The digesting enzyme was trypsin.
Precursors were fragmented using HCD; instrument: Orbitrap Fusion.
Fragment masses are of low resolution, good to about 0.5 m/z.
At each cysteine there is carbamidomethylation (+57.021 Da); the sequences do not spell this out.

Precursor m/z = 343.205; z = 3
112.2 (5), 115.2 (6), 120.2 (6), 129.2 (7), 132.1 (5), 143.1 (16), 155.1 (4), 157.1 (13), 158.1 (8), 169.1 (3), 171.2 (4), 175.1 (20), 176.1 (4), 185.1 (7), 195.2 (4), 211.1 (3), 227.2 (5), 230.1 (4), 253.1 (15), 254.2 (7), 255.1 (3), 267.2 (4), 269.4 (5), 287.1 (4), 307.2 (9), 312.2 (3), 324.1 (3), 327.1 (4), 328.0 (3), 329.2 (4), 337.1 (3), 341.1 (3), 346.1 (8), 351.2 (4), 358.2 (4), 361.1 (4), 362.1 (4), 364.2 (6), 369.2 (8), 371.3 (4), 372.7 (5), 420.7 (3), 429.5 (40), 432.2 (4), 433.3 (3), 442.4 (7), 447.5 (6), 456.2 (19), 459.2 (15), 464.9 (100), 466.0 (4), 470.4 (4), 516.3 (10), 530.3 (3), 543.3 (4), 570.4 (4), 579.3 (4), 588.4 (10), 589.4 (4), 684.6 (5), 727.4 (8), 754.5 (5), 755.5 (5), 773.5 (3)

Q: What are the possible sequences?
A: VALRELGNR - 99%

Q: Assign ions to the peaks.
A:
175.1 y1
346.1 y3
459.2 y4
588.4 y5
429.5 y7 2+
464.9 y8 2+
171.2 b2
157.1 y1-H2O
143.1 a2
456.2 y8-NH3 2+ or y8-H2O 2+
589.4 y5 isotope

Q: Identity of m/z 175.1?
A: Peak at m/z 175.1, assigned y1: the last residue (R), charge 1+.

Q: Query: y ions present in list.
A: y1, y3, y4, y5, y7 and y8.